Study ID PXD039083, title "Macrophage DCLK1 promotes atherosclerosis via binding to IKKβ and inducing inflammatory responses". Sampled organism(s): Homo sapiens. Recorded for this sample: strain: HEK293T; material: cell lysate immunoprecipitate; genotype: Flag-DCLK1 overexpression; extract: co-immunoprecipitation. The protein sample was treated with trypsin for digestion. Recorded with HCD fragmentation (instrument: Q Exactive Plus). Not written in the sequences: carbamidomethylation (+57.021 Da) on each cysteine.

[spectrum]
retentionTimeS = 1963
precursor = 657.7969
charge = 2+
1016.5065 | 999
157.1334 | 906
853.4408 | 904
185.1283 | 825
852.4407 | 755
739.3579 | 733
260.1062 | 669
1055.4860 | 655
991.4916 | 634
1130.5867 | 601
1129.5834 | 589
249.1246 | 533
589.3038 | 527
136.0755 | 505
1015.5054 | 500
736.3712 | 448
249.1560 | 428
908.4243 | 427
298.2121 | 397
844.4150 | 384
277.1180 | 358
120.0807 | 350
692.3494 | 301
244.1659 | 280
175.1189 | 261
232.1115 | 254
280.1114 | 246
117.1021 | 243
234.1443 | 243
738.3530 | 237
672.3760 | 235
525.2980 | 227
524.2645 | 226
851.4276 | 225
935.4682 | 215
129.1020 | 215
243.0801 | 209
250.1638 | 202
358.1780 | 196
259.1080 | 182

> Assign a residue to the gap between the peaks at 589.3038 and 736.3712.
The gap comes to 147.0674. The residue that fits is phenylalanine (F), residue mass 147.0684.

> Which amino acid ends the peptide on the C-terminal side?
K (lysine).

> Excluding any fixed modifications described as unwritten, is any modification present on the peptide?
Yes - oxidation on M9.

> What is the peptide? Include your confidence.
  VCFGDFPTM[Oxidation]PK: 99%

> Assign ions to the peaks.
120.0807 [immonium F] | 129.1020 [y1-H2O] | 232.1115 [a2] | 244.1659 [y2] | 260.1062 [b2] | 589.3038 [y5] | 672.3760 [y6-CH4SO] | 736.3712 [y6] | 908.4243 [y8] | 991.4916 [y9-CH4SO] | 1055.4860 [y9]

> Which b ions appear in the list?
b2.

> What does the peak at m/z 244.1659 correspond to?
You are looking at y2 at m/z 244.1659, which corresponds to the last 2 residues (PK), charge 1+.

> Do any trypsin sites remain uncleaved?
None.

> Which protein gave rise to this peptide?
Zinc phosphodiesterase ELAC protein 2 (ELAC2, Q9BQ52), residues 752 to 762.